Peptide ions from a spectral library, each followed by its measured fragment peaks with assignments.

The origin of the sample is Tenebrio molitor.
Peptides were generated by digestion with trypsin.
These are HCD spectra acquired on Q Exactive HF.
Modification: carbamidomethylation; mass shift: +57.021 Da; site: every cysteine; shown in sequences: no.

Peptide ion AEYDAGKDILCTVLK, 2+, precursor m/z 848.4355
110.072	13	?
129.102	71	y1-H2O
130.086	31	y1-NH3
133.043	11	immonium C(cam)
136.076	84	immonium Y
147.113	67	y1
155.082	9	?
173.092	57	a2
186.124	14	internal GK
201.087	100	b2
223.155	14	?
242.186	14	y2-H2O
251.150	18	?
260.197	85	y2
279.097	25	internal YD
342.203	7	internal DIL
343.144	8	internal CTV-H2O
350.136	12	internal YDA
359.264	19	y3
361.154	8	internal CTV
364.151	13	b3
387.152	9	?
460.313	23	y4
461.168	11	b4-H2O
474.238	9	internal LCTV
479.177	34	b4
522.219	7	a5
538.766	9	b10^2
550.211	14	b5
573.831	9	y10^2
609.349	39	y11^2
614.797	7	?
618.786	8	b11^2
620.343	40	y5
666.863	23	y12^2
684.341	8	?
733.428	40	y6
735.338	10	b7
748.395	71	y13^2
768.423	9	?
812.921	12	y14^2
832.352	7	b8-H2O
839.431	12	precursor-H2O^2
846.511	26	y7
850.358	27	b8
859.447	8	?
887.461	11	?
961.539	64	y8
963.433	31	b9
1000.548	8	?
1070.573	10	?
1076.520	23	b10
1089.641	24	y9
1146.656	68	y10
1217.696	36	y11
1218.715	20	?
1236.578	13	?
1319.593	11	b12-H2O
1332.712	29	y12
1337.610	13	b12
1418.664	8	b13-H2O
1436.677	14	b13
1495.812	13	?
1496.775	11	?
Estimated confidence: 99%

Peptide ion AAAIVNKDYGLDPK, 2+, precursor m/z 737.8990
110.072	16	?
115.087	8	a2
120.081	11	?
127.087	8	?
129.103	65	y1-H2O
130.087	11	y1-NH3
136.076	15	immonium Y
138.055	7	?
141.102	8	?
143.081	14	b2
147.113	25	y1
157.134	9	?
167.093	13	?
169.097	8	?
175.119	15	?
178.053	7	?
183.113	6	?
185.128	7	?
186.123	7	a3
201.087	6	?
201.124	11	?
214.119	43	b3
215.139	6	?
226.119	11	?
226.155	14	y2-H2O
229.118	10	?
242.148	6	?
243.145	7	?
244.166	100	y2
246.155	7	?
299.207	17	a4
302.547	6	?
312.155	8	?
313.188	8	?
314.135	7	?
327.204	18	b4
330.165	7	?
382.169	7	?
396.166	12	?
420.221	8	?
559.267	7	?
608.308	7	?
684.360	6	?
692.339	18	?
699.736	8	?
701.357	15	?
763.371	6	?
783.429	9	b8
806.370	23	?
857.454	24	?
872.458	16	?
877.366	10	?
878.387	11	?
905.436	17	?
953.442	6	?
956.513	8	?
1006.477	8	?
1033.453	19	?
1046.549	6	?
1049.516	11	y9
1148.592	15	y10
1159.623	11	?
1231.625	16	b12
1232.609	8	?
Estimated confidence: 99%

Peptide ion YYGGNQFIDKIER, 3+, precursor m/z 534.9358
110.072	12	?
119.050	4	?
120.081	43	immonium F
129.102	23	?
130.065	4	?
130.087	6	?
134.045	4	?
136.076	100	immonium Y
141.102	4	?
143.118	7	?
144.077	4	?
147.113	8	?
159.092	9	?
169.098	5	?
171.150	4	?
175.119	20	y1
185.165	4	?
197.129	5	?
200.141	5	?
201.123	4	?
215.138	5	?
226.118	4	?
228.134	5	?
229.094	4	internal GGN
232.075	4	?
233.165	5	?
235.107	4	?
240.134	6	?
243.145	6	?
246.121	4	?
247.129	5	?
255.149	8	?
263.139	53	?
272.177	14	?
288.203	14	?
299.062	11	?
299.139	27	a2
300.137	5	?
300.176	5	?
304.161	10	y2
415.037	4	?
417.246	5	y3
513.318	7	?
516.283	4	y8-NH3^2
518.273	4	?
545.342	9	y4
626.402	5	?
629.326	9	?
631.794	5	?
638.837	15	y11^2
660.371	13	y5
681.331	5	?
688.330	5	?
700.360	6	?
701.388	4	?
720.364	4	y12^2
771.399	25	?
773.456	13	y6
781.441	5	?
797.467	5	?
798.457	6	?
809.379	4	?
884.488	5	?
920.520	14	y7
Estimated confidence: 99%

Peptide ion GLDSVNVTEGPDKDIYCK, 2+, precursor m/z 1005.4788
129.102	80	y1-H2O
136.075	22	immonium Y
138.054	21	?
143.118	15	a2
147.113	18	y1
171.112	14	b2
175.118	37	?
178.053	18	?
200.979	12	?
201.034	100	?
201.052	35	?
204.086	20	?
211.143	12	?
213.086	13	?
226.116	16	?
240.134	19	?
262.150	18	?
286.139	14	b3
300.190	19	?
302.560	15	?
307.143	44	y2
355.160	17	b4-H2O
373.167	20	b4
454.229	13	b5-H2O
457.211	15	?
470.204	37	y3
526.225	15	?
583.289	18	y4
668.333	16	b7-NH3
685.339	12	?
698.316	12	y5
760.324	14	?
769.385	16	?
810.894	13	?
817.326	60	?
818.313	15	?
824.893	12	?
826.403	19	y6
832.919	15	?
895.422	17	?
956.006	35	?
956.512	50	?
961.466	14	?
988.475	12	?
996.461	30	precursor-H2O^2
996.953	57	precursor-NH3^2
1038.471	17	?
1095.520	47	y9
1096.502	24	?
1193.590	65	?
1206.554	16	y10-H2O
1210.467	13	?
1224.557	25	y10
1238.565	23	?
1239.593	17	?
1319.564	17	?
1325.602	64	y11
1483.729	13	?
1484.727	16	?
1520.674	14	?
1538.712	33	y13
1539.694	18	?
1581.730	12	?
1611.825	14	?
Estimated confidence: 99%